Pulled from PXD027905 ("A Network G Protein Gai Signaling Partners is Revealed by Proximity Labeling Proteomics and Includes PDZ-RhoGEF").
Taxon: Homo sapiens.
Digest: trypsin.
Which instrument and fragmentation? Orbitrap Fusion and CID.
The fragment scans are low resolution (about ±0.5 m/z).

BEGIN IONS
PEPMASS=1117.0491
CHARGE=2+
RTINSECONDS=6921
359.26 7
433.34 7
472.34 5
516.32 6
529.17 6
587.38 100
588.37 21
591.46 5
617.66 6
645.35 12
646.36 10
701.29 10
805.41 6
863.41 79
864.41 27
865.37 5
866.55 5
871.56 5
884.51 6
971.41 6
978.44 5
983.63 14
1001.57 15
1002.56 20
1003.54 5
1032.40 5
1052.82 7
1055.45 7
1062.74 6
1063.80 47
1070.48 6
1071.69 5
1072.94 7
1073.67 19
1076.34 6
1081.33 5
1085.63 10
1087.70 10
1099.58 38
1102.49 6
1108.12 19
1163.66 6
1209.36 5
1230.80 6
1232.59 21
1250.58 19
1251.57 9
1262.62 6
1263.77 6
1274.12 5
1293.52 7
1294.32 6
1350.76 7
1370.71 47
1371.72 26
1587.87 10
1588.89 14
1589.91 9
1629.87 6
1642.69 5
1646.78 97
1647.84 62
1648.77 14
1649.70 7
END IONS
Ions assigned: y8 = 863.41, y9 = 978.44, y11 = 1163.66, y12 = 1250.58, y16 = 1646.78, b1 = 359.26, b2 = 472.34, b3 = 587.38, b6 = 884.51, b7 = 983.63, b8 = 1070.48, b11 = 1370.71, y12-18 = 1232.59, y16-17 = 1629.87, b6-18 = 866.55, precursor-18(2+) = 1108.12, b3 13C = 588.37, y8 13C = 864.41, y12 13C = 1251.57, b11 13C = 1371.72, y16 13C = 1647.84
Call: (+229.16)-ELDPSLVSANDSPSGMQTR
Certainty: 90%
Calculated mass: 2232.0895 Da
Backbone bonds with an ion: 8 of 18
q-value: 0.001
Species: Homo sapiens